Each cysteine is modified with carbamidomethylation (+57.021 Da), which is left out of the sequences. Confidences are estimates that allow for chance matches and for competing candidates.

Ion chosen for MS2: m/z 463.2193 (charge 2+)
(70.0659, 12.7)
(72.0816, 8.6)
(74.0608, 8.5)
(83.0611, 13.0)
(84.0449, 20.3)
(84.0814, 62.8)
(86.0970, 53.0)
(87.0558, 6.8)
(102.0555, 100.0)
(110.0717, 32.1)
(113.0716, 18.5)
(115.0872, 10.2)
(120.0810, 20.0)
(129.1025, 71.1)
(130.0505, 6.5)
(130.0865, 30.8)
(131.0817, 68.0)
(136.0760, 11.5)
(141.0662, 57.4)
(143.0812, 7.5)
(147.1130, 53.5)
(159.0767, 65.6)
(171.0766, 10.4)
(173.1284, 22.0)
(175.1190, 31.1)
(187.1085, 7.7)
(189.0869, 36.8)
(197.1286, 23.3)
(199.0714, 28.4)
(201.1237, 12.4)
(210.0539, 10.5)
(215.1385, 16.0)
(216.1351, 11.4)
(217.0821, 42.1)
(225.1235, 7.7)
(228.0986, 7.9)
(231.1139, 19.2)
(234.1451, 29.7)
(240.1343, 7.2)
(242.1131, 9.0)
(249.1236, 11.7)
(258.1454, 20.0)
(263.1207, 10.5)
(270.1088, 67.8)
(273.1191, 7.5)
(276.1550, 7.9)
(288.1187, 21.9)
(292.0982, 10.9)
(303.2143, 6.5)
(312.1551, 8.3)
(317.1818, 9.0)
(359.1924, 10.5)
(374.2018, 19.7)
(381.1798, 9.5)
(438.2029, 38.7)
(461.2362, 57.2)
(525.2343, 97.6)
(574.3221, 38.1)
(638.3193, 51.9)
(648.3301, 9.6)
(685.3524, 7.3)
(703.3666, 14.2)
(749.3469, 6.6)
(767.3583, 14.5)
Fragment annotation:
imm E-H2O 84.04
imm K-NH3 84.08
imm L/I 86.10
imm E 102.06
y1-H2O 129.10
y1-NH3 130.09
a2 131.08
b2-H2O 141.07
y1 147.11
b2 159.08
int. LS-CO 173.13
int. SE-CO 189.09
int. SE-H2O 199.07
int. LS 201.12
y2-H2O 216.14
int. SE 217.08
y2 234.15
int. LSG-H2O 240.13
int. LSG 258.15
y5++ 263.12
b3-H2O 270.11
b3 288.12
int. SGM[Oxidation] 292.10
y3-CH4SO 317.18
y4-CH4SO 374.20
y3 381.18
y4 438.20
y5-CH4SO 461.24
y5 525.23
y6-CH4SO 574.32
y6 638.32
y7-CH4SO 703.37
y7-H2O 749.35
y7 767.36
Match: ASELSGM[Oxidation]SK
Chance of being right: 99%
Not ruled out: none
Mods: oxidation on M7; Elemental formula: C36H64N10O16S; Monoisotopic mass: 924.4222 Da; Share of listed intensity explained: 77%; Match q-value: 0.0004; Species: Caenorhabditis elegans

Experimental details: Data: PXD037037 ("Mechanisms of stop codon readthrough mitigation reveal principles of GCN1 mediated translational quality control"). The study's record names Caenorhabditis elegans and Homo sapiens. The peptides come from proteins digested with trypsin. Instrument used: Q Exactive HF. Fragmentation used: HCD.